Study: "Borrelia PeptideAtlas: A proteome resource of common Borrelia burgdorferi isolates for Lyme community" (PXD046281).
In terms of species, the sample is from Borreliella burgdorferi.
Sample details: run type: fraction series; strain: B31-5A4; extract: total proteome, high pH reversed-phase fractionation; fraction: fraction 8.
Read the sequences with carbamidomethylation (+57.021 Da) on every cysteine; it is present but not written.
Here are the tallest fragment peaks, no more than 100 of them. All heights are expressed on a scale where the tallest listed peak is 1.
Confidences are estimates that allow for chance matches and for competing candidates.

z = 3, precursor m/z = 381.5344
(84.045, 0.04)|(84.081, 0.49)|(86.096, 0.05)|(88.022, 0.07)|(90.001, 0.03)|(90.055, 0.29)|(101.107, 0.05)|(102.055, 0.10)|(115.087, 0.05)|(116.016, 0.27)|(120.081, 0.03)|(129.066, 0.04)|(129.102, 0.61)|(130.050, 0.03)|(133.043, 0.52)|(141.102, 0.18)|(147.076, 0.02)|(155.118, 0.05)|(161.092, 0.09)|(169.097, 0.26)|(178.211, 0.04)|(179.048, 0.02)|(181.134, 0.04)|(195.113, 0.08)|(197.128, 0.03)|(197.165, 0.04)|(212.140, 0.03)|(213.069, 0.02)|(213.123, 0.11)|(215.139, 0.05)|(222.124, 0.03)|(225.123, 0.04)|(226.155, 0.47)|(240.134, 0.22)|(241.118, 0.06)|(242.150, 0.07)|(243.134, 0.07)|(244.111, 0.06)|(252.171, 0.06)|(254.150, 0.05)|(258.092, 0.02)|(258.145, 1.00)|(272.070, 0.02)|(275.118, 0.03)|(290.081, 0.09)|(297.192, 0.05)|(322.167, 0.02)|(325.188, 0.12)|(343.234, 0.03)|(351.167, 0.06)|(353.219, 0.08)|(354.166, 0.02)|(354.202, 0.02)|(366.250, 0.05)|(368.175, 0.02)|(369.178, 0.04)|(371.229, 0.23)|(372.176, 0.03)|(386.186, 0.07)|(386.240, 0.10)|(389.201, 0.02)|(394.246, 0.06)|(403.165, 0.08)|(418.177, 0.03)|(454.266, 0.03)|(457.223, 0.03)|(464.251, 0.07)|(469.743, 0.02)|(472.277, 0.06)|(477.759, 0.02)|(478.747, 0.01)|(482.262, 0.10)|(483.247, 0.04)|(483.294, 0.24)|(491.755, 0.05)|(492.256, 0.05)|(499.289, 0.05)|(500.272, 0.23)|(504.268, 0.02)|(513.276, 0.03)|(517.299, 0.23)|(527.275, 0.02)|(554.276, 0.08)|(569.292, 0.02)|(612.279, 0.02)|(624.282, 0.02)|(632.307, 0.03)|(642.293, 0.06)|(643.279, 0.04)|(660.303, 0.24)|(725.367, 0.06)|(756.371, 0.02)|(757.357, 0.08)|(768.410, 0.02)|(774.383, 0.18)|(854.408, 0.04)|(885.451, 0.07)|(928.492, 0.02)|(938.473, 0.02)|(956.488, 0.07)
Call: none found